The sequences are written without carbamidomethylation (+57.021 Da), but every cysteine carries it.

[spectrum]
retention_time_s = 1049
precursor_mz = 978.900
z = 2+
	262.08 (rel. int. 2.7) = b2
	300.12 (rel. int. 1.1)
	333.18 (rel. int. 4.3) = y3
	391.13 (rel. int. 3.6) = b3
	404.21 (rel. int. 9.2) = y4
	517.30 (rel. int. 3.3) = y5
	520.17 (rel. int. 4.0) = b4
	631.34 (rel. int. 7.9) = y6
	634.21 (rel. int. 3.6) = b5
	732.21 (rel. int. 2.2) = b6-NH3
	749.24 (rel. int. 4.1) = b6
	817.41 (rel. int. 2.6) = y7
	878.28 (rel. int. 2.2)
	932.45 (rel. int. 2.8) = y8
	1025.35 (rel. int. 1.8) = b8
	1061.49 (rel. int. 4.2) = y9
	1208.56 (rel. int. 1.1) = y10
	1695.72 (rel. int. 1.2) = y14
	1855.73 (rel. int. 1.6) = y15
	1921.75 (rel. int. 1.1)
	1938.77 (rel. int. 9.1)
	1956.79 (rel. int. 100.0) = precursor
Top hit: TCEENDFEDWNLAEGK (prob. 0.99)
Modified residues: only the fixed ones
Theoretical neutral mass: 1955.7843 Da
Explained intensity: 92%
Backbone bonds with an ion: 13 of 15
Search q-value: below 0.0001
Source protein: Vacuolar protein sorting/targeting protein VPS10 (PEP1, P32319)
Residues: 598-613
Species: Saccharomyces cerevisiae
Neutral mass: 1955.785 Da
Residues the ladder does not order: E14-K16

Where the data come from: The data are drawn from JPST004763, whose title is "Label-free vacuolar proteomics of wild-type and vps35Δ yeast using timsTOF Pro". The sample was prepared from Saccharomyces cerevisiae. Digestion protease: trypsin. MS used: timsTOF Pro.